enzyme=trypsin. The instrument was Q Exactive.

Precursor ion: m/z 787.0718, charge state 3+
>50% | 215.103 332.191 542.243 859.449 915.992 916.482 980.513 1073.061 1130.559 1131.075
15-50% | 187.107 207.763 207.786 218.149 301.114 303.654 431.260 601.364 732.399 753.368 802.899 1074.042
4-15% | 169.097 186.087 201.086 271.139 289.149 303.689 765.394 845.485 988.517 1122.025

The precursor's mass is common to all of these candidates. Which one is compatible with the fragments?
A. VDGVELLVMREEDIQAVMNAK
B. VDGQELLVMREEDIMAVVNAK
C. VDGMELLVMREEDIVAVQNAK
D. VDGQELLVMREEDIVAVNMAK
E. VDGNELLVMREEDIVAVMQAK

Result: B, VDGQELLVMREEDIMAVVNAK. b and y ions matched to peaks: 5 for A, 14 for B, 5 for C, 11 for D and 4 for E.

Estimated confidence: firm, 99%
Peak annotations:
| m/z | ion |
|---|---|
| 218.15 | y2 |
| 332.19 | y3 |
| 431.26 | y4 |
| 601.36 | y6 |
| 732.40 | y7 |
| 845.49 | y8 |
| 753.37 | y13(2+) |
| 802.90 | y14(2+) |
| 859.45 | y15(2+) |
| 915.99 | y16(2+) |
| 980.51 | y17(2+) |
| 1073.06 | y19(2+) |
| 1130.56 | y20(2+) |
| 215.10 | b2 |
| 187.11 | a2 |
| 186.09 | internal-GQ |
| 301.11 | internal-DGQ |